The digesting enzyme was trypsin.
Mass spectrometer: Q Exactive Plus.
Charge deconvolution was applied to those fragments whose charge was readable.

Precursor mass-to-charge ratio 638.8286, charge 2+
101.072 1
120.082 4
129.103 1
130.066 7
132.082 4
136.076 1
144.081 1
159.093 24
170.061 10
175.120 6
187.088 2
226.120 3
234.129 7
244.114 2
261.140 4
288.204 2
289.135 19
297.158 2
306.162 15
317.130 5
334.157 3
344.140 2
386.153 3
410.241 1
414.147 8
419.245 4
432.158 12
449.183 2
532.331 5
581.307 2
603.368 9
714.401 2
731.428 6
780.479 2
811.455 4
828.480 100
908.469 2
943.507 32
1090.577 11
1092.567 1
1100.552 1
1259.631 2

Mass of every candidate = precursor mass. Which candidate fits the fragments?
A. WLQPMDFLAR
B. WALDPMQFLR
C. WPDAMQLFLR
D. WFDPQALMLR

(D)

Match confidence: 99%
Fragment matches: imm(Q) at 101.072; imm(F) at 120.082; imm(W) at 159.093; y1 at 175.120; internal PQ at 226.120; y2 at 288.204; internal PQA at 297.158; a2 at 306.162; b2 at 334.157; internal PQAL at 410.241; y3 at 419.245; b3 at 449.183; y4 at 532.331; y5 at 603.368; y6-NH3 at 714.401; y6 at 731.428; y7-NH3 at 811.455; y7 at 828.480; y8 at 943.507; y9 at 1090.577